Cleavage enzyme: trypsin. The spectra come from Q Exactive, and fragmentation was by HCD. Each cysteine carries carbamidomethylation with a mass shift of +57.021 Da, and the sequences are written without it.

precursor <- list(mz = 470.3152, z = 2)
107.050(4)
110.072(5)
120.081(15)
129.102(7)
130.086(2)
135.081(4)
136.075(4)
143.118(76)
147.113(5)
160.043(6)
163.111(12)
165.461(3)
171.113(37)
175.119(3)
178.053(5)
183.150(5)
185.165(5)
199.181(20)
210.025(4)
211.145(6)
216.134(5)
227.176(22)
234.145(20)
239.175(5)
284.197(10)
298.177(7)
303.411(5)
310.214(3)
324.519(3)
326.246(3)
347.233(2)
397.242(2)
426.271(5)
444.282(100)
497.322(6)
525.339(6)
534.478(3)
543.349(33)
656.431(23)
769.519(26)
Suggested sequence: AVLLVPLSK
How sure: 0.99
Alternatives: nothing close
Modified residues: none
Elemental formula: C45H82N10O11
Theoretical neutral mass: 938.6165 Da
Precursor mass error: -0.6 ppm
Share of listed intensity explained: 82%
Bond coverage: 7 of 8
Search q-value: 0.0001
Measured neutral mass: 938.616 Da
Order not shown by the fragments: A1-V2
Marked peaks: 147.113 (y1); 234.145 (y2); 347.233 (y3); 444.282 (y4); 543.349 (y5); 656.431 (y6); 769.519 (y7); 171.113 (b2); 284.197 (b3); 129.102 (y1-H2O); 130.086 (y1-NH3); 216.134 (y2-H2O); 426.271 (y4-H2O); 525.339 (y5-H2O); 143.118 (a2); 183.150 (int(PL-CO)); 199.181 (int(LL-CO)); 211.145 (int(PL)); 227.176 (int(LL)); 298.177 (int(PLS)); 310.214 (int(LVP)); 326.246 (int(VLL)); 397.242 (int(VPLS))